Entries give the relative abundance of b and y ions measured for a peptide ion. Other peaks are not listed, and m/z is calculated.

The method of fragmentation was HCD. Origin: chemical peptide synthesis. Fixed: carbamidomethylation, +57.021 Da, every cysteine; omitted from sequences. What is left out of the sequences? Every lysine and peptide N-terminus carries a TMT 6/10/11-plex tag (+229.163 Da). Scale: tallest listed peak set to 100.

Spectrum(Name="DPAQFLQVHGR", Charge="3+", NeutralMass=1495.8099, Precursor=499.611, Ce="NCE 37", peaks={175.119: (13, "y1"), 185.103: (9, "y3++"), 232.140: (17, "y2"), 234.638: (3, "y4++"), 298.667: (1, "y5++"), 345.197: (38, "b1"), 355.209: (4, "y6++"), 369.199: (35, "y3"), 428.743: (1, "y7++"), 442.250: (36, "b2"), 468.268: (41, "y4"), 513.287: (67, "b3"), 596.326: (62, "y5"), 641.346: (100, "b4"), 709.410: (34, "y6"), 788.414: (40, "b5"), 856.479: (22, "y7"), 901.498: (8, "b6"), 984.537: (3, "y8"), 1029.557: (4, "b7")})

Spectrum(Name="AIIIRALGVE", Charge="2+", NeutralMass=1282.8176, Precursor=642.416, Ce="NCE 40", peaks={148.060: (44, "y1"), 247.129: (21, "y2"), 301.207: (82, "b1"), 304.150: (5, "y3"), 398.784: (50, "b5++"), 414.291: (66, "b2"), 417.234: (2, "y4"), 434.303: (11, "b6++"), 488.271: (1, "y5"), 490.845: (10, "b7++"), 519.355: (41, "b8++"), 527.375: (100, "b3"), 568.889: (17, "b9++"), 640.460: (34, "b4"), 644.373: (11, "y6"), 757.457: (12, "y7"), 796.561: (3, "b5"), 867.598: (1, "b6"), 870.541: (22, "y8"), 983.625: (28, "y9"), 1037.703: (4, "b8")})

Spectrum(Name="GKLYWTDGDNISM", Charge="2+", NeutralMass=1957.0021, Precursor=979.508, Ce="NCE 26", peaks={237.090: (3, "y2"), 604.366: (4, "b6++"), 636.266: (2, "y6"), 644.450: (2, "b2"), 661.879: (61, "b7++"), 690.390: (3, "b8++"), 747.903: (49, "b9++"), 751.293: (1, "y7"), 757.534: (3, "b3"), 804.925: (67, "b10++"), 852.340: (1, "y8"), 861.467: (100, "b11++"), 904.983: (41, "b12++"), 920.597: (5, "b4"), 1038.420: (2, "y9"), 1106.676: (4, "b5"), 1207.724: (2, "b6"), 1322.751: (2, "b7")})

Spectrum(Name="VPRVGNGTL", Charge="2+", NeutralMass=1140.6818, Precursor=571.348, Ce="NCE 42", peaks={132.102: (19, "y1"), 233.150: (14, "y2"), 290.171: (2, "y3"), 329.239: (100, "b1"), 341.234: (1, "b4++"), 369.745: (2, "b5++"), 426.766: (6, "b6++"), 455.277: (10, "b7++"), 505.801: (9, "b8++"), 560.304: (4, "y6"), 716.405: (2, "y7"), 738.482: (4, "b5"), 813.458: (75, "y8"), 852.525: (2, "b6")})